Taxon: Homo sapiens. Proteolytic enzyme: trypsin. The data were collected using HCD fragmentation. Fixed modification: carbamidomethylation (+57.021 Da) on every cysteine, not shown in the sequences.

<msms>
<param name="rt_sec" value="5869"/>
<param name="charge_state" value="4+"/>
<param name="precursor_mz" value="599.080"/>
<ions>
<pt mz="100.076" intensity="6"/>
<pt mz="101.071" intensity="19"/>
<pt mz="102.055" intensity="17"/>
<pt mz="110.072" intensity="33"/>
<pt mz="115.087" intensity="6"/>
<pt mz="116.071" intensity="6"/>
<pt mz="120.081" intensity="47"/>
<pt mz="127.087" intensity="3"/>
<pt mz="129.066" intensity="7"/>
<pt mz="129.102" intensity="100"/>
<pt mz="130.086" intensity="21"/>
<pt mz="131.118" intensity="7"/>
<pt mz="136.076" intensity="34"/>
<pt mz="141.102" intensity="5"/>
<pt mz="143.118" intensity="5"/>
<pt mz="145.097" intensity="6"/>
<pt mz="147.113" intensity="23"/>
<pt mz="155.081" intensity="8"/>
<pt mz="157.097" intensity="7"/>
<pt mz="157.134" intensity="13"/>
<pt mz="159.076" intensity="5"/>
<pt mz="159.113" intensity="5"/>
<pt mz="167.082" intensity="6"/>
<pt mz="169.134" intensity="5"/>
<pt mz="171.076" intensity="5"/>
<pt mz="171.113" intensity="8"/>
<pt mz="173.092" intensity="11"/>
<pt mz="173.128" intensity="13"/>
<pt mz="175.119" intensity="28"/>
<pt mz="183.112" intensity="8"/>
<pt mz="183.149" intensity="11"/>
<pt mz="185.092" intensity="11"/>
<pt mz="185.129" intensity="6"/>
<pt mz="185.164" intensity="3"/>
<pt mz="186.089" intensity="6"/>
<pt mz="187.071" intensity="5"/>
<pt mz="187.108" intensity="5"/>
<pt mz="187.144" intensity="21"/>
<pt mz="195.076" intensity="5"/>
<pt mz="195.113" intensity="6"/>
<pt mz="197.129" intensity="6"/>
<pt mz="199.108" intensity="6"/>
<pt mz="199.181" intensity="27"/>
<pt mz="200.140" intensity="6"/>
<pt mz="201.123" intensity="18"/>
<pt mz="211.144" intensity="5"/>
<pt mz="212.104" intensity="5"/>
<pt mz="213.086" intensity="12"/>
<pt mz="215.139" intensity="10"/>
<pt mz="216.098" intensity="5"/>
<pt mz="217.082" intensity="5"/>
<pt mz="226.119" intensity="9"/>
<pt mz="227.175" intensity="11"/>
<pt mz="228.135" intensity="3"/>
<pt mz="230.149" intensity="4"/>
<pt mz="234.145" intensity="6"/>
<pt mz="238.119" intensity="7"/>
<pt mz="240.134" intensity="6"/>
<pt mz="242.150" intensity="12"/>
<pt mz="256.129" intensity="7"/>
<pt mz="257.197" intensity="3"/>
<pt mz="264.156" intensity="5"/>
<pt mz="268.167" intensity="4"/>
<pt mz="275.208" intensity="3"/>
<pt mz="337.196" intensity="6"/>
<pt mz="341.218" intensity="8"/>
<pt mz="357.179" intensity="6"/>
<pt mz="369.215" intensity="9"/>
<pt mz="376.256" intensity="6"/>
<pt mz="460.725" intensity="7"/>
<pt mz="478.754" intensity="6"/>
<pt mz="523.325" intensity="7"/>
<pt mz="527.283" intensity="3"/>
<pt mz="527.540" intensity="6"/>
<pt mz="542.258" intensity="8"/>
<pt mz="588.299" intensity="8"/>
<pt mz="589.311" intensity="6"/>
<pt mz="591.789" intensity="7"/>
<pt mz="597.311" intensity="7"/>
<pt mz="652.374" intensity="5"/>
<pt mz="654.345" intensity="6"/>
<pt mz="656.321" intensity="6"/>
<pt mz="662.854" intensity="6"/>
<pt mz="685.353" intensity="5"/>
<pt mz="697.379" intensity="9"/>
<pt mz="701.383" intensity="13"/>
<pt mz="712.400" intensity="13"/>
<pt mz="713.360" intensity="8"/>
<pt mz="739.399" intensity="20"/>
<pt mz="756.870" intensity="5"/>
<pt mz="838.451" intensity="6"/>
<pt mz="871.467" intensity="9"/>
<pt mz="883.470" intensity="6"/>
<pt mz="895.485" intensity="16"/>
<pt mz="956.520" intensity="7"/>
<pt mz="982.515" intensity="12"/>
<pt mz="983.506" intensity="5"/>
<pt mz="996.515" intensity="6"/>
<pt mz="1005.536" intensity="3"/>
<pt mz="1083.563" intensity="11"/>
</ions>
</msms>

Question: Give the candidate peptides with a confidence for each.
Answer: KKESDLPSAILQTSGVSEFTKK, probability 99%

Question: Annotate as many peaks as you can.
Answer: 101.071 [Imm-Q] | 102.055 [Imm-E] | 120.081 [Imm-F] | 129.102 [b2++] | 130.086 [y1-NH3] | 147.113 [y1] | 228.135 [b4-H2O++] | 238.119 [internal PSA-H2O] | 256.129 [internal PSA] | 257.197 [b2] | 275.208 [y2] | 369.215 [b3-NH3] | 376.256 [y3] | 478.754 [b9++] | 523.325 [y4] | 588.299 [b5] | 597.311 [y11-H2O++] | 652.374 [y5] | 654.345 [y12-NH3++] | 662.854 [y12++] | 697.379 [b13-H2O++] | 701.383 [b6] | 739.399 [y6] | 838.451 [y7] | 871.467 [b17++] | 895.485 [y8] | 956.520 [b9] | 982.515 [y9] | 1083.563 [y10]

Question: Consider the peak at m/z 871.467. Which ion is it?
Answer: m/z 871.467 is identified as b17++, representing the first 17 residues (KKESDLPSAILQTSGVS), charge 2+.

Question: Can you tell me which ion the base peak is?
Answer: m/z 129.102 is due to b2++, that is, the first 2 residues (KK), charge 2+.

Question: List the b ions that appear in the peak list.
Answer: b2, b5, b6, b9 and b17.